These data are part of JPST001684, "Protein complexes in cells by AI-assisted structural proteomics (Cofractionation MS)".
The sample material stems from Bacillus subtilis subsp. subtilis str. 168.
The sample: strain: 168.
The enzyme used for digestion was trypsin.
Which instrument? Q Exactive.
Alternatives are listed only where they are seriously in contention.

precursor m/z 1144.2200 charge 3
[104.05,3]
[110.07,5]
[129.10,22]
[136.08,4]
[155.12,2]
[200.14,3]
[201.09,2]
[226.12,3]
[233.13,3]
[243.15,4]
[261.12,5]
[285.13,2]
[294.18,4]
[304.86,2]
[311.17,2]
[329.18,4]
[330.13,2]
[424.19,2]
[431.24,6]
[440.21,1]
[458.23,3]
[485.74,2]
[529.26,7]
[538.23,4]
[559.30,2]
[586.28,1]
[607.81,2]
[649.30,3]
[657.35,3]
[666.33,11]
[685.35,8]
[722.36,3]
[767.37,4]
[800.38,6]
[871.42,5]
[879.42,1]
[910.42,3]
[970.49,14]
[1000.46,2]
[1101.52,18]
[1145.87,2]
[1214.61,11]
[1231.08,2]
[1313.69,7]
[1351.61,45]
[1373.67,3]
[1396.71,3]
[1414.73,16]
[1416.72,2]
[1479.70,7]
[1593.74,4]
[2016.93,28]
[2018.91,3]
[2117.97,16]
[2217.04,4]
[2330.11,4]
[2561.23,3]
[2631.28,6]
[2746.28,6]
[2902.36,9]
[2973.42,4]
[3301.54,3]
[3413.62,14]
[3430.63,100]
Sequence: KAEEAGVDAVMLVTPYYNKPSQEGMYQHFK (99%)
PTMs: none | Calculated mass: 3429.6373 Da | Cleavages seen: 21 of 29 | Source protein: 4-hydroxy-tetrahydrodipicolinate synthase (dapA, Q04796) | Protein positions: 92-121 | Organism: Bacillus subtilis
Fragment annotation: {"294.18": "y2 +FK", "431.24": "y3 +H", "559.30": "y4 +Q", "722.36": "y5 +Y", "910.42": "y7 +GM", "1351.61": "y11", "1479.70": "y12 +K", "1593.74": "y13 +N", "2016.93": "y16 +PYY", "2117.97": "y17 +T", "2217.04": "y18 +V", "2330.11": "y19 +L", "1231.08": "y20^2+ +M", "2631.28": "y22 +AV", "2746.28": "y23 +D", "1373.67": "y23^2+", "2902.36": "y25 +GV", "2973.42": "y26 +A", "200.14": "b2 +KA", "329.18": "b3 +E", "458.23": "b4 +E", "529.26": "b5 +A", "586.28": "b6 +G", "685.35": "b7 +V", "800.38": "b8 +D", "871.42": "b9 +A", "970.49": "b10 +V", "485.74": "b10^2+", "1101.52": "b11 +M", "1214.61": "b12 +L", "607.81": "b12^2+", "1313.69": "b13 +V", "657.35": "b13^2+", "1414.73": "b14 +T", "129.10": "y1-18", "1000.46": "y16-17^2+", "311.17": "b3-18", "440.21": "b4-18", "285.13": "b6-17^2+", "1396.71": "b14-18", "2561.23": "b24-17", "3430.63": "prec", "201.09": "AE internal", "233.13": "PY-28 internal", "243.15": "NK internal", "261.12": "PY internal", "330.13": "AEE internal", "424.19": "PYY internal", "538.23": "PYYN internal", "666.33": "PYYNK internal", "104.05": "Imm-M", "110.07": "Imm-H", "136.08": "Imm-Y"}